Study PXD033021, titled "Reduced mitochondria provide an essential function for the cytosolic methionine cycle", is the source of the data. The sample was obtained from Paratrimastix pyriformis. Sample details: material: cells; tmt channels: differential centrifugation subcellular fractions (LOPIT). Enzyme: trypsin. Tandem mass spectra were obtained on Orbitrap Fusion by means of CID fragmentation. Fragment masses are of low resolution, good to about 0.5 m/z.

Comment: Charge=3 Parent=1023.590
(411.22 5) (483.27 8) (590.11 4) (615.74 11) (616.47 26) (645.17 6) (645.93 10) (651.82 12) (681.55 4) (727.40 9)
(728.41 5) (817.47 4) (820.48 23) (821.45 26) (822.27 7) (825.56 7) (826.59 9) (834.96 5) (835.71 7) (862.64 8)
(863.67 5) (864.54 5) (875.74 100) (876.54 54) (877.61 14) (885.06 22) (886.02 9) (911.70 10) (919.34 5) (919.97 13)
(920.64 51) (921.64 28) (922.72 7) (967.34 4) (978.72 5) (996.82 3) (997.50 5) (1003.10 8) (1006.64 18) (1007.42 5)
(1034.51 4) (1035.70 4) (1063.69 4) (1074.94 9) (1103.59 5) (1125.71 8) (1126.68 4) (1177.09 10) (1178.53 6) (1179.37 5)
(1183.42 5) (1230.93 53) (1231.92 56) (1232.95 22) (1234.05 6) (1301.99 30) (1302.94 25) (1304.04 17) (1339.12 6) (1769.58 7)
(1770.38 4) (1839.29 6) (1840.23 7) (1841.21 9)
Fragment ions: 820.48 y5 | 1230.93 y9 | 1301.99 y10 | 651.82 y10^2 | 1231.92 y21^2 | 1063.69 b9 | 727.40 b12^2 | 1839.29 b16 | 919.97 b16^2 | 1074.94 b19^2 | 875.74 b15-H2O^2 | 1302.94 y10 13C | 1840.23 b16 13C
Leading candidate: (+229.16)-TSSTTGVSLILYDTVAPVLTPVTFK(+229.16)
Confidence in the match: fairly confident, 90%
Modified residues: a TMT 6/10/11-plex tag on the N-terminus and a TMT 6/10/11-plex tag on K25
Protein: Outer membrane protein (PAPYR_5865, A0ABQ8UGU1)
Location: 7938-7962
Measured neutral mass: 3067.748 Da